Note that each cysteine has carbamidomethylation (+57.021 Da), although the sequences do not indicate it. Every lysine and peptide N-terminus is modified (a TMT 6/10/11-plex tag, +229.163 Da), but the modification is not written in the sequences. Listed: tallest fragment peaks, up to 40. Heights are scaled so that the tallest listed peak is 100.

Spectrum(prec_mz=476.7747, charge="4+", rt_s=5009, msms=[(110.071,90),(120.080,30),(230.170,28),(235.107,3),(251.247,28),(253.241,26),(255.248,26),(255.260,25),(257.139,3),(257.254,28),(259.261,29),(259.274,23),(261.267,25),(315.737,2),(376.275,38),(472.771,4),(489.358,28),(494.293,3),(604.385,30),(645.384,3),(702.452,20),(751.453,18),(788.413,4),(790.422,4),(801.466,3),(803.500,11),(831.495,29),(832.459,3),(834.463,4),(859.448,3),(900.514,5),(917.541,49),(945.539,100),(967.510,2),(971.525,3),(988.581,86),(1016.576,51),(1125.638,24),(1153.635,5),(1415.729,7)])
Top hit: KN[Deamidated]ENAHFDIK - 98%
PTMs: deamidation on N2; Formula: C77[13C]12H141N18[15N]3O24; Precursor neutral mass: 1903.070 Da; Residues the ladder does not order: K1-N2
Marked peaks:
945.54 → b4+
110.07 → imm(H)
988.58 → a5+
1016.58 → b5+
917.54 → a4+
376.28 → y1+
120.08 → imm(F)
604.39 → y3+
831.50 → b3+
489.36 → y2+
230.17 → tag ion
1125.64 → a6+
702.45 → b2+
751.45 → y4+
803.50 → a3+
1415.73 → b8+
1153.64 → b6+

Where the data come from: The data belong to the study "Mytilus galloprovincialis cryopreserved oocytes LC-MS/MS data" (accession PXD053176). Taxonomy: Mytilus galloprovincialis. Experimental condition: material: oocytes; multiplexed conditions: seawater control, DMSO 1.5 M, ethylene glycol 1.5 M, each cryoprotectant with flash freezing or monitored slow freezing; fraction: 5. The sample was digested using trypsin. Note that the instrument was LTQ Orbitrap Elite.